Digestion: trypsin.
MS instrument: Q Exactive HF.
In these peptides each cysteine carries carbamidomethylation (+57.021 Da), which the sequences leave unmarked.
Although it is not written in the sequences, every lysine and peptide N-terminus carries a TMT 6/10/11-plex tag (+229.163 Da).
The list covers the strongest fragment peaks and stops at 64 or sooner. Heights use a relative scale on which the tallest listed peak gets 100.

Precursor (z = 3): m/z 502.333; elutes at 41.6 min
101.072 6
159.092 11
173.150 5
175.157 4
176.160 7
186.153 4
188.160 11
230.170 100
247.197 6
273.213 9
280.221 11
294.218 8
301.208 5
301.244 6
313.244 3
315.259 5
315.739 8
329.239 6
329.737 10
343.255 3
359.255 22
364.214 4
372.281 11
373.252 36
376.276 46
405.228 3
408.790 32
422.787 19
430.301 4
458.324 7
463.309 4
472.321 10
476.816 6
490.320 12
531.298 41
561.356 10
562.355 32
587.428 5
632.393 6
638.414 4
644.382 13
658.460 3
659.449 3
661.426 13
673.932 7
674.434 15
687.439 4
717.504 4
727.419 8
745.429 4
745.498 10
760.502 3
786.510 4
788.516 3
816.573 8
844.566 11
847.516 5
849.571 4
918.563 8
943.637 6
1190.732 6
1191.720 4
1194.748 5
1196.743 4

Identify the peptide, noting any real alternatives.
1. KASVVWK - confident, 99%

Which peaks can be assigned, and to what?
159.09 imm(W); 230.17 tag ion; 294.22 b1++; 329.74 b2++; 373.25 b3++; 376.28 y1+; 422.79 b4++; 472.32 b5++; 562.36 y2+; 587.43 b1+; 658.46 b2+; 661.43 y3+; 717.50 a3+; 745.50 b3+; 816.57 a4+; 844.57 b4+; 918.56 y6+; 943.64 b5+
Apparently also in the isolation window: VSDLTQAANK (3+, m/z 502.30): 490.32 y2+; 531.30 b3+; 561.36 y3+; 632.39 y4+; 644.38 b4+; 745.43 b5+